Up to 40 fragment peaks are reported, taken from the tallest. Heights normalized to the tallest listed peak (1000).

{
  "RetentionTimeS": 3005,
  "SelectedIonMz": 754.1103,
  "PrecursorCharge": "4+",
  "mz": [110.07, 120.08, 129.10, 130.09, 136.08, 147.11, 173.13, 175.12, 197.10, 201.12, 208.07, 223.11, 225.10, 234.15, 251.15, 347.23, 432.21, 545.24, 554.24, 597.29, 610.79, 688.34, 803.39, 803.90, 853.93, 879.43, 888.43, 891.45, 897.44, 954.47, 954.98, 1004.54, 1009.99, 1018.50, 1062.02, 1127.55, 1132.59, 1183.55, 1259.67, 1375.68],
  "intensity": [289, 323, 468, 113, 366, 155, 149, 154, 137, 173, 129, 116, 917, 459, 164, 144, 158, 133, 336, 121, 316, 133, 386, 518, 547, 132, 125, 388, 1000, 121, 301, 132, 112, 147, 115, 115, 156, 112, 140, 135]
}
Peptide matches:
  SHYKDM[+15.9949]LSELSTVMNEQITGRDDLSK - confident
PTMs: oxidation on M6; Molecular formula: C125H205N35O47S2; Mass error: -1.6 ppm; Intensity explained: 79%; Source protein: Dedicator of cytokinesis protein 10 (DOCK10, Q96BY6); Location: 2132-2157; Precursor neutral mass: 3012.412 Da; Order taken from the database: S1-H2, Y3-L7, V13-M14, N15-E16, T19-D23
Ions assigned: 147.11 = y1, 234.15 = y2, 347.23 = y3, 891.45 = y8, 1004.54 = y9, 1132.59 = y10, 1375.68 = y12, 688.34 = y12 2+, 803.39 = y14 2+, 853.93 = y15 2+, 897.44 = y16 2+, 1018.50 = y18 2+, 1062.02 = y19 2+, 225.10 = b2, 554.24 = b9 2+, 610.79 = b10 2+, 129.10 = y1-H2O, 130.09 = y1-NH3, 888.43 = y16-H2O 2+, 1009.99 = y18-NH3 2+, 545.24 = b9-H2O 2+, 197.10 = a2, 173.13 = internal-LS-CO, 201.12 = internal-LS, 110.07 = immonium H, 136.08 = immonium Y, 803.90 = y14 2+ 13C

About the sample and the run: Sample details: material: SDS-PAGE gel band of immunoprecipitate; treatment: immunoprecipitation with monoclonal antibody; extract: antibody pull-down, in-gel digest. The peptides come from proteins digested with trypsin. Fragmentation | HCD.